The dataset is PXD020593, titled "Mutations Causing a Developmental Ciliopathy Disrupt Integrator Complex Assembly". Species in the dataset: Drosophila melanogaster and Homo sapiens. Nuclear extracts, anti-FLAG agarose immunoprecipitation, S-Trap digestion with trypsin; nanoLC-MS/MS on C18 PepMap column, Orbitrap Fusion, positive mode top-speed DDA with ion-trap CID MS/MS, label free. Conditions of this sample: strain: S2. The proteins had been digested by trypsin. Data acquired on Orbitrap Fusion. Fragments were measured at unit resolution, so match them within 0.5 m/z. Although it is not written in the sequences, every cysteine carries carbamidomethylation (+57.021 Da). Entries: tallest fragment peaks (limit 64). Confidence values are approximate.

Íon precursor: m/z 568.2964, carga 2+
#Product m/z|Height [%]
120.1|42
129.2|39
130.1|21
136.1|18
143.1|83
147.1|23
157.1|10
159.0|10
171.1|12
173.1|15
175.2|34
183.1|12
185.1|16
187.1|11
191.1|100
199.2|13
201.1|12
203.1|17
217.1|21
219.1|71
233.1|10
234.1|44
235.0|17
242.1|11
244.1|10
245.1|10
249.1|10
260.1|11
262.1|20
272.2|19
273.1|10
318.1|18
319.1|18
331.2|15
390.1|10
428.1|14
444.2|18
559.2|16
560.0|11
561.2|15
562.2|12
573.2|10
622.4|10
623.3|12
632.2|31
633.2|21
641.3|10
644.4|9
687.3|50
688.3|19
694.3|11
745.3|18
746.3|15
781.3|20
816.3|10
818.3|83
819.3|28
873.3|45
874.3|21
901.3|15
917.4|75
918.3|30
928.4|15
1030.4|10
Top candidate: SMVMNELALK
Certainty: very high
Mods: none
Formula: C48H86N12O15S2
Precursor mass error: +0.5 ppm
Protein: Anastral spindle 2, isoform A (ana2, Q9XZ31)
Fragment matches:
* 147.1 = y1
* 260.1 = y2
* 331.2 = y3
* 444.2 = y4
* 573.2 = y5
* 687.3 = y6
* 818.3 = y7
* 917.4 = y8
* 219.1 = b2
* 318.1 = b3
* 242.1 = y2-H2O
* 1030.4 = y9-H2O
* 191.1 = a2
* 559.2 = prec-H2O²⁺
* 688.3 = y6 iso1
* 819.3 = y7 iso1
* 918.3 = y8 iso1